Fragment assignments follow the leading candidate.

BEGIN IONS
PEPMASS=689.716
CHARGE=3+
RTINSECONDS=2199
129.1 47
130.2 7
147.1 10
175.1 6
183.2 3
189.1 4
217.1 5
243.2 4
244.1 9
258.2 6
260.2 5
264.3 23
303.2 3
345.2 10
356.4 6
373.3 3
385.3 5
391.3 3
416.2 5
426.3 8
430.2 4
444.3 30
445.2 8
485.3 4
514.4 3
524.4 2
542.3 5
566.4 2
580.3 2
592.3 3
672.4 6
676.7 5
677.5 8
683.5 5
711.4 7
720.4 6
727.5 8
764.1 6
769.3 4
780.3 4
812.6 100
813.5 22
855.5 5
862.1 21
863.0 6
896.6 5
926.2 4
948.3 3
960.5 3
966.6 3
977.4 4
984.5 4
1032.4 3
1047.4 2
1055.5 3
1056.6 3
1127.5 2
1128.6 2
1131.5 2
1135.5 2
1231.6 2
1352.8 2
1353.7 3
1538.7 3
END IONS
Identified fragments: 129.1: y(1)-18; 147.1: y(1); 189.1: a(2); 217.1: b(2); 243.2: y(2)-17; 244.1: y(4)^2; 260.2: y(2); 345.2: b(3); 373.3: y(3); 416.2: a(4); 426.3: b(4)-18; 444.3: b(4); 445.2: b(4) 13C; 711.4: y(14)-18^2; 720.4: y(14)^2; 727.5: y(7); 764.1: y(15)^2; 812.6: y(16)^2; 862.1: y(17)^2; 926.2: y(18)^2; 966.6: y(9)-18; 1352.8: y(13)
Candidates, best first:
* SEKVPSSPAEAEKGPSLLLK, probability 0.99
Chemical formula: C91H155N23O31 | Monoisotopic mass: 2066.1259 Da | Matched intensity: 61% | Bonds covered: 11 of 19 | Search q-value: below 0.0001 | From protein: Terminal uridylyltransferase 4 (TUT4, Q5TAX3) | Residues: 150-169 | Observed mass: 2066.126 Da | Stretches of unproven order: S1-E2, P8-K13, G14-S16

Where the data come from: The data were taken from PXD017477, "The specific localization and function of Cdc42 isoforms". The analysed material came from Homo sapiens. Enzyme: trypsin. Precursors were fragmented using HCD; instrument: Orbitrap Fusion. Fragment m/z values are accurate only to about 0.5.